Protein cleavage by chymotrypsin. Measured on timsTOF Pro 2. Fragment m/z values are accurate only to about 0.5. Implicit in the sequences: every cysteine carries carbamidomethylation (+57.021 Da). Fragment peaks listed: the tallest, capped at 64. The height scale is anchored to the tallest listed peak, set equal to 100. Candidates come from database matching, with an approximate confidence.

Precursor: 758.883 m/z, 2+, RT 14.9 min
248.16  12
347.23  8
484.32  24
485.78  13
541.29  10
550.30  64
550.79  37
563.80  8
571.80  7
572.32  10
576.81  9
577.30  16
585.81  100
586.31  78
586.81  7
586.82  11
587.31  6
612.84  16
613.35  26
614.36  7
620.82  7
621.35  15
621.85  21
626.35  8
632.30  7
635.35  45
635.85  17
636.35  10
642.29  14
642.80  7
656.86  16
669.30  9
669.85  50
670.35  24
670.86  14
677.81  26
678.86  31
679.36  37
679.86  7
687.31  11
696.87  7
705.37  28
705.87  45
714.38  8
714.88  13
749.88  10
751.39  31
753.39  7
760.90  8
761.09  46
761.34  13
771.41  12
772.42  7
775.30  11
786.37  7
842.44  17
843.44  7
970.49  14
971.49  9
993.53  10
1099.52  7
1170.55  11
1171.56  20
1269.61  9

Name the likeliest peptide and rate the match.
KQQVEGTAQEAVSAA
Certainty: very high, 99%

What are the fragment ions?
248.16 is y3; 347.23 is y4; 484.32 is b4; 485.78 is b9(2+); 550.30 is b10(2+); 585.81 is b11(2+); 613.35 is b5; 614.36 is b5+i; 635.35 is b12(2+); 642.29 is a6; 670.35 is b6; 678.86 is b13(2+); 714.38 is b14(2+); 749.88 is prec-H2O(2+); 753.39 is b7-H2O; 771.41 is b7; 772.42 is b7+i; 842.44 is b8; 843.44 is b8+i; 970.49 is b9; 971.49 is b9+i; 1099.52 is b10; 1170.55 is b11; 1269.61 is b12